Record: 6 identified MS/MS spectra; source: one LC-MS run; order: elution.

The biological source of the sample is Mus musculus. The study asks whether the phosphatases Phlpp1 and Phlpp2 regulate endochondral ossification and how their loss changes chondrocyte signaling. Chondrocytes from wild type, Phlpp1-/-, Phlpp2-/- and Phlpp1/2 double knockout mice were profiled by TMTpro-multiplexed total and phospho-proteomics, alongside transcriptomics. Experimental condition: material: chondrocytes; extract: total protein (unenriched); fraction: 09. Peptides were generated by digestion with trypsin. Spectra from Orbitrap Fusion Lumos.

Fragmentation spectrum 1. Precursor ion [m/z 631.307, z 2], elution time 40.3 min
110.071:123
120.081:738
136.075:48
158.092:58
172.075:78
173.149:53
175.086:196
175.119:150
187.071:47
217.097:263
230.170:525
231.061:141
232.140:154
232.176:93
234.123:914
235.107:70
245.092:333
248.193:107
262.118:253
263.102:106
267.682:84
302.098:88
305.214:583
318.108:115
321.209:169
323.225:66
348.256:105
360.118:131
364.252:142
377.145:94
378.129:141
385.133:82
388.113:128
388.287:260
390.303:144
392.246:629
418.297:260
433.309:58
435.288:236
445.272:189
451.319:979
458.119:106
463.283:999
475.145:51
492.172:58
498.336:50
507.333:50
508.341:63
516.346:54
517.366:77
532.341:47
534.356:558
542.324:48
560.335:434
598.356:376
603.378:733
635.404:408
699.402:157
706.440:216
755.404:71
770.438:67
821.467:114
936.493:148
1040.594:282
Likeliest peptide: NFDDATM(+15.99)K(+304.21) (0.99)
Mods: oxidation on M7 and a TMTpro tag on K8
Theoretical neutral mass: 1260.5981 Da
Order not shown by the fragments: N1-F2
Matched peaks:
110.071:123 (unknown)
120.081:738 (imm. F)
136.075:48 (unknown)
158.092:58 (unknown)
172.075:78 (unknown)
173.149:53 (unknown)
175.086:196 (unknown)
175.119:150 (unknown)
187.071:47 (unknown)
217.097:263 (unknown)
230.170:525 (unknown)
231.061:141 (unknown)
232.140:154 (unknown)
232.176:93 (unknown)
234.123:914 (a2)
235.107:70 (unknown)
245.092:333 (b2-17)
248.193:107 (unknown)
262.118:253 (b2)
263.102:106 (unknown)
267.682:84 (unknown)
302.098:88 (int DDA)
305.214:583 (intact tag)
318.108:115 (unknown)
321.209:169 (unknown)
323.225:66 (unknown)
348.256:105 (unknown)
360.118:131 (b3-17)
364.252:142 (unknown)
377.145:94 (b3)
378.129:141 (int FDD)
385.133:82 (unknown)
388.113:128 (unknown)
388.287:260 (unknown)
390.303:144 (unknown)
392.246:629 (unknown)
418.297:260 (unknown)
433.309:58 (y1-18)
435.288:236 (unknown)
445.272:189 (unknown)
451.319:979 (y1)
458.119:106 (unknown)
463.283:999 (unknown)
475.145:51 (b4-17)
492.172:58 (b4)
498.336:50 (unknown)
507.333:50 (unknown)
508.341:63 (unknown)
516.346:54 (unknown)
517.366:77 (unknown)
532.341:47 (unknown)
534.356:558 (y2-64)
542.324:48 (unknown)
560.335:434 (unknown)
598.356:376 (y2)
603.378:733 (unknown)
635.404:408 (y3-64)
699.402:157 (y3)
706.440:216 (y4-64)
755.404:71 (unknown)
770.438:67 (y4)
821.467:114 (y5-64)
936.493:148 (y6-64)
1040.594:282 (unknown)

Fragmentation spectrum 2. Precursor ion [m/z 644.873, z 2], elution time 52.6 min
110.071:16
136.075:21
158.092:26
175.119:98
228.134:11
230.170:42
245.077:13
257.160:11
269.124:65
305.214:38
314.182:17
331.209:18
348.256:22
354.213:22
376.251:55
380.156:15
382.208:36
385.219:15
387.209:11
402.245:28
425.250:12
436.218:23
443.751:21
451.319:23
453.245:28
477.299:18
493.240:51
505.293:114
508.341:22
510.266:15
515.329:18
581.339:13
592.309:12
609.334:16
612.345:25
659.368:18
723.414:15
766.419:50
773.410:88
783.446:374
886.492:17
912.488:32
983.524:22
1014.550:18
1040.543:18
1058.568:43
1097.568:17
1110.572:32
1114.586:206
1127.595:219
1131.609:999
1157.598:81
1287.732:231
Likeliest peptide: (+304.21)-AEPGNLAGVR selected as M+1 (0.99)
Mods: a TMTpro tag on the N-terminus
Theoretical neutral mass: 1286.7267 Da
Order not shown by the fragments: P3-G4
Matched peaks:
110.071:16 (unknown)
136.075:21 (unknown)
158.092:26 (y1-17)
175.119:98 (y1)
228.134:11 (int AGV)
230.170:42 (unknown)
245.077:13 (unknown)
257.160:11 (y2-17)
269.124:65 (int PGN)
305.214:38 (intact tag)
314.182:17 (y3-17)
331.209:18 (y3)
348.256:22 (a1)
354.213:22 (unknown)
376.251:55 (b1)
380.156:15 (unknown)
382.208:36 (int PGNL)
385.219:15 (y4-17)
387.209:11 (unknown)
402.245:28 (y4)
425.250:12 (unknown)
436.218:23 (unknown)
443.751:21 (unknown)
451.319:23 (unknown)
453.245:28 (int PGNLA)
477.299:18 (a2)
493.240:51 (unknown)
505.293:114 (b2)
508.341:22 (unknown)
510.266:15 (int PGNLAG)
515.329:18 (y5)
581.339:13 (unknown)
592.309:12 (unknown)
609.334:16 (unknown)
612.345:25 (y6-17)
659.368:18 (b4)
723.414:15 (unknown)
766.419:50 (y8-17)
773.410:88 (b5)
783.446:374 (y8)
886.492:17 (b6)
912.488:32 (y9)
983.524:22 (unknown)
1014.550:18 (b8)
1040.543:18 (unknown)
1058.568:43 (unknown)
1097.568:17 (unknown)
1110.572:32 (unknown)
1114.586:206 (unknown)
1127.595:219 (unknown)
1131.609:999 (unknown)
1157.598:81 (unknown)
1287.732:231 (p)

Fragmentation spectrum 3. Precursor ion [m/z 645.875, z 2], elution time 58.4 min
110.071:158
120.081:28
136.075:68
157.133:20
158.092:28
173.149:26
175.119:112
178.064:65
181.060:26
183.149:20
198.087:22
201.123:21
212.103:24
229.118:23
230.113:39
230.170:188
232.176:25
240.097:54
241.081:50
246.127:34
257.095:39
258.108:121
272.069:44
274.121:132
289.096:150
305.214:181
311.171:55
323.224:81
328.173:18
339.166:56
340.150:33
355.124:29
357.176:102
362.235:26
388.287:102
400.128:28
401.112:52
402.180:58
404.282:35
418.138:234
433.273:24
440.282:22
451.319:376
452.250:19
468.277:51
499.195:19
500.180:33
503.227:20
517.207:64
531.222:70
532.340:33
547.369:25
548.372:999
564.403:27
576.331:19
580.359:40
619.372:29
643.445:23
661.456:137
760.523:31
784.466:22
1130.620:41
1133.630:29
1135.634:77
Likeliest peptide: IC(+57.02)QEVLPK(+304.21) (0.99)
Mods: carbamidomethylation on C2 and a TMTpro tag on K8
Theoretical neutral mass: 1289.7338 Da
Order not shown by the fragments: I1-C2
Matched peaks:
110.071:158 (unknown)
120.081:28 (unknown)
136.075:68 (unknown)
157.133:20 (unknown)
158.092:28 (unknown)
173.149:26 (unknown)
175.119:112 (unknown)
178.064:65 (unknown)
181.060:26 (unknown)
183.149:20 (unknown)
198.087:22 (unknown)
201.123:21 (unknown)
212.103:24 (unknown)
229.118:23 (unknown)
230.113:39 (unknown)
230.170:188 (unknown)
232.176:25 (unknown)
240.097:54 (unknown)
241.081:50 (unknown)
246.127:34 (a2)
257.095:39 (unknown)
258.108:121 (unknown)
272.069:44 (unknown)
274.121:132 (b2)
289.096:150 (unknown)
305.214:181 (intact tag)
311.171:55 (unknown)
323.224:81 (unknown)
328.173:18 (unknown)
339.166:56 (int QEV-18)
340.150:33 (unknown)
355.124:29 (unknown)
357.176:102 (int QEV)
362.235:26 (unknown)
388.287:102 (unknown)
400.128:28 (int C(+57.02)QE-18)
401.112:52 (unknown)
402.180:58 (b3)
404.282:35 (unknown)
418.138:234 (int C(+57.02)QE)
433.273:24 (unknown)
440.282:22 (unknown)
451.319:376 (y1)
452.250:19 (unknown)
468.277:51 (unknown)
499.195:19 (unknown)
500.180:33 (unknown)
503.227:20 (a4)
517.207:64 (int C(+57.02)QEV)
531.222:70 (b4)
532.340:33 (unknown)
547.369:25 (unknown)
548.372:999 (y2)
564.403:27 (unknown)
576.331:19 (unknown)
580.359:40 (unknown)
619.372:29 (unknown)
643.445:23 (y3-18)
661.456:137 (y3)
760.523:31 (y4)
784.466:22 (unknown)
1130.620:41 (unknown)
1133.630:29 (unknown)
1135.634:77 (unknown)

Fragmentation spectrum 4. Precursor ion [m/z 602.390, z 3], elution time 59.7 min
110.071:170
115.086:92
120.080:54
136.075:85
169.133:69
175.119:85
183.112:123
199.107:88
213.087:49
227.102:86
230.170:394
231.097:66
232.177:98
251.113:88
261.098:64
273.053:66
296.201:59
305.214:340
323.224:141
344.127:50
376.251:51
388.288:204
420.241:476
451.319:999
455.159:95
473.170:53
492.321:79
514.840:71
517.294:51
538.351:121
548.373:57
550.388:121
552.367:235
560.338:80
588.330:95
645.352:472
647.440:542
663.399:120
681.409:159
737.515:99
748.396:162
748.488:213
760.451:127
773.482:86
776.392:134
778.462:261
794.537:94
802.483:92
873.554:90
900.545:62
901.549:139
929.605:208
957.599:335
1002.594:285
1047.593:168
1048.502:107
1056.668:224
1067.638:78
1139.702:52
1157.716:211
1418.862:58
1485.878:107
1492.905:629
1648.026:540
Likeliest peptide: (+304.21)-K(+304.21)GYVTPVK(+304.21) selected as M+1 (0.99)
Mods: a TMTpro tag on the N-terminus, a TMTpro tag on K1 and a TMTpro tag on K8
Theoretical neutral mass: 1803.1440 Da
Order not shown by the fragments: none
Matched peaks:
110.071:170 (unknown)
115.086:92 (unknown)
120.080:54 (unknown)
136.075:85 (imm. Y)
169.133:69 (unknown)
175.119:85 (unknown)
183.112:123 (unknown)
199.107:88 (unknown)
213.087:49 (unknown)
227.102:86 (unknown)
230.170:394 (unknown)
231.097:66 (unknown)
232.177:98 (unknown)
251.113:88 (unknown)
261.098:64 (unknown)
273.053:66 (unknown)
296.201:59 (unknown)
305.214:340 (intact tag)
323.224:141 (unknown)
344.127:50 (unknown)
376.251:51 (unknown)
388.288:204 (unknown)
420.241:476 (unknown)
451.319:999 (y1)
455.159:95 (unknown)
473.170:53 (unknown)
492.321:79 (unknown)
514.840:71 (unknown)
517.294:51 (unknown)
538.351:121 (unknown)
548.373:57 (unknown)
550.388:121 (y2)
552.367:235 (unknown)
560.338:80 (unknown)
588.330:95 (unknown)
645.352:472 (unknown)
647.440:542 (y3)
663.399:120 (unknown)
681.409:159 (unknown)
737.515:99 (b1)
748.396:162 (unknown)
748.488:213 (y4)
760.451:127 (unknown)
773.482:86 (unknown)
776.392:134 (unknown)
778.462:261 (unknown)
794.537:94 (b2)
802.483:92 (unknown)
873.554:90 (unknown)
900.545:62 (unknown)
901.549:139 (unknown)
929.605:208 (a3)
957.599:335 (b3)
1002.594:285 (unknown)
1047.593:168 (unknown)
1048.502:107 (unknown)
1056.668:224 (b4)
1067.638:78 (y7)
1139.702:52 (b5-18)
1157.716:211 (b5)
1418.862:58 (unknown)
1485.878:107 (unknown)
1492.905:629 (unknown)
1648.026:540 (unknown)

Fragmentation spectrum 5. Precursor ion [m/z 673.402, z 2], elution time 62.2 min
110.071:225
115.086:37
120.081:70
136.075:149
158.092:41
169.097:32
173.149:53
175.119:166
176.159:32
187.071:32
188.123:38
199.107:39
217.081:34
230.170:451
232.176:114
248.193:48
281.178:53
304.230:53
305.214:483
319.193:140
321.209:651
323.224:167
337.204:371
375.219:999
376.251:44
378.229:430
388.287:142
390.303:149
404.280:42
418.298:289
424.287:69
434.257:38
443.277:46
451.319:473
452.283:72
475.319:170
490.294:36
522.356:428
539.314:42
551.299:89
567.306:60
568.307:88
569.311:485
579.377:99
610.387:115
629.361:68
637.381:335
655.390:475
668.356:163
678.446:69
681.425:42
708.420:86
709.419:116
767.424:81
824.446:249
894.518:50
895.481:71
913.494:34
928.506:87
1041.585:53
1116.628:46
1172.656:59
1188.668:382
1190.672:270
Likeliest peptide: (+304.21)-LGYAN(+0.98)AK(+304.21) (0.99)
Mods: a TMTpro tag on the N-terminus, deamidation on N5 and a TMTpro tag on K7
Theoretical neutral mass: 1344.7898 Da
Order not shown by the fragments: none
Matched peaks:
110.071:225 (unknown)
115.086:37 (unknown)
120.081:70 (unknown)
136.075:149 (imm. Y)
158.092:41 (unknown)
169.097:32 (unknown)
173.149:53 (unknown)
175.119:166 (unknown)
176.159:32 (unknown)
187.071:32 (unknown)
188.123:38 (unknown)
199.107:39 (unknown)
217.081:34 (unknown)
230.170:451 (unknown)
232.176:114 (unknown)
248.193:48 (unknown)
281.178:53 (unknown)
304.230:53 (unknown)
305.214:483 (intact tag)
319.193:140 (unknown)
321.209:651 (unknown)
323.224:167 (unknown)
337.204:371 (unknown)
375.219:999 (unknown)
376.251:44 (unknown)
378.229:430 (unknown)
388.287:142 (unknown)
390.303:149 (a1)
404.280:42 (unknown)
418.298:289 (b1)
424.287:69 (unknown)
434.257:38 (unknown)
443.277:46 (unknown)
451.319:473 (y1)
452.283:72 (unknown)
475.319:170 (b2)
490.294:36 (unknown)
522.356:428 (y2)
539.314:42 (unknown)
551.299:89 (unknown)
567.306:60 (unknown)
568.307:88 (unknown)
569.311:485 (unknown)
579.377:99 (unknown)
610.387:115 (a3)
629.361:68 (unknown)
637.381:335 (y3)
655.390:475 (unknown)
668.356:163 (unknown)
678.446:69 (unknown)
681.425:42 (a4)
708.420:86 (y4)
709.419:116 (b4)
767.424:81 (unknown)
824.446:249 (b5)
894.518:50 (unknown)
895.481:71 (b6)
913.494:34 (unknown)
928.506:87 (y6)
1041.585:53 (unknown)
1116.628:46 (unknown)
1172.656:59 (unknown)
1188.668:382 (unknown)
1190.672:270 (unknown)

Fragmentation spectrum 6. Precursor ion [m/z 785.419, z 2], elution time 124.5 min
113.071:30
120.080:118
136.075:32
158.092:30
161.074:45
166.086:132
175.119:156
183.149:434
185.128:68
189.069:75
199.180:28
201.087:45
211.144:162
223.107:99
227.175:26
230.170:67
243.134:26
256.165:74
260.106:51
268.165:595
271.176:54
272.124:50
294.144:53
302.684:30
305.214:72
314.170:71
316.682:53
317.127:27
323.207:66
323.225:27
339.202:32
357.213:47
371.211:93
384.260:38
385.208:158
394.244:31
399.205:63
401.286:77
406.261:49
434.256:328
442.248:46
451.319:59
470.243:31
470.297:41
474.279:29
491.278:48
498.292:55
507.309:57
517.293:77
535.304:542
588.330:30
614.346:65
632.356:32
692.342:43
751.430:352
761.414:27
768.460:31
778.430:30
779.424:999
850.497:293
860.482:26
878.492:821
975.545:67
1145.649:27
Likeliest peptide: (+304.21)-ETPFVPIGMAGF (0.99)
Mods: a TMTpro tag on the N-terminus
Theoretical neutral mass: 1568.8233 Da
Order not shown by the fragments: I7-G8
Matched peaks:
113.071:30 (unknown)
120.080:118 (imm. F)
136.075:32 (unknown)
158.092:30 (unknown)
161.074:45 (int GM-28)
166.086:132 (y1)
175.119:156 (unknown)
183.149:434 (int PI-28)
185.128:68 (unknown)
189.069:75 (int GM)
199.180:28 (unknown)
201.087:45 (unknown)
211.144:162 (int PI)
223.107:99 (y2)
227.175:26 (unknown)
230.170:67 (unknown)
243.134:26 (unknown)
256.165:74 (unknown)
260.106:51 (int GMA)
268.165:595 (int PIG)
271.176:54 (unknown)
272.124:50 (unknown)
294.144:53 (y3)
302.684:30 (unknown)
305.214:72 (intact tag)
314.170:71 (unknown)
316.682:53 (unknown)
317.127:27 (int GMAG)
323.207:66 (unknown)
323.225:27 (unknown)
339.202:32 (unknown)
357.213:47 (unknown)
371.211:93 (unknown)
384.260:38 (unknown)
385.208:158 (unknown)
394.244:31 (unknown)
399.205:63 (int PIGM)
401.286:77 (unknown)
406.261:49 (a1)
434.256:328 (b1)
442.248:46 (unknown)
451.319:59 (unknown)
470.243:31 (int PIGMA)
470.297:41 (unknown)
474.279:29 (unknown)
491.278:48 (unknown)
498.292:55 (unknown)
507.309:57 (a2)
517.293:77 (b2-18)
535.304:542 (b2)
588.330:30 (unknown)
614.346:65 (b3-18)
632.356:32 (b3)
692.342:43 (y7)
751.430:352 (a4)
761.414:27 (b4-18)
768.460:31 (unknown)
778.430:30 (unknown)
779.424:999 (b4)
850.497:293 (a5)
860.482:26 (b5-18)
878.492:821 (b5)
975.545:67 (b6)
1145.649:27 (b8)